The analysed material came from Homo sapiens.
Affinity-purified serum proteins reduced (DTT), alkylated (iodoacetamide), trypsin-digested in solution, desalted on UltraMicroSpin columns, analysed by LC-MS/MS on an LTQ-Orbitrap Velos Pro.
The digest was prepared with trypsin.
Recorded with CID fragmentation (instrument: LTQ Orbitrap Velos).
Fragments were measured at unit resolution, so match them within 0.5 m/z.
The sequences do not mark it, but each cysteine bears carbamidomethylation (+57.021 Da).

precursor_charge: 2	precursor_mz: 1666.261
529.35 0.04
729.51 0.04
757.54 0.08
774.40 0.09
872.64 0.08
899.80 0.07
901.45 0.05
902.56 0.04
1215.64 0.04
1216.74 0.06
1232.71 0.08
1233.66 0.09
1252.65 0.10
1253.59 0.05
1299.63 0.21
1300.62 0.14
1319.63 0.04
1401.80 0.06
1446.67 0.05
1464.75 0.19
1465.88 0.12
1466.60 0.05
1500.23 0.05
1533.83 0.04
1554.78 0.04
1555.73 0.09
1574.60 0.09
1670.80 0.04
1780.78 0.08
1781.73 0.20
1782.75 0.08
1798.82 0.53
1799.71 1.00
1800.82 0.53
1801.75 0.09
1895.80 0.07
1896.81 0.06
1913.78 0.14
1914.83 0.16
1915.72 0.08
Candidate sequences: {"SLDFNTLVDNISVDPETGDLWVGCHPN[Deamidated]GMK": "50%"}
Fragment assignments: y8 901.45 | y11 1299.63 | y16 1798.82 | y16(2+) 899.80 | y17 1913.78 | b11 1232.71 | b12 1319.63 | b14 1533.83 | y5-H2O 529.35 | y14-H2O 1554.78 | y14-NH3 1555.73 | y16-H2O 1780.78 | y16-NH3 1781.73 | y17-H2O 1895.80 | b7-NH3 774.40 | b8-H2O 872.64 | b11-NH3 1215.64 | b13-NH3 1401.80 | y11 M+1 1300.62 | y16-NH3 M+1 1782.75 | y17 M+1 1914.83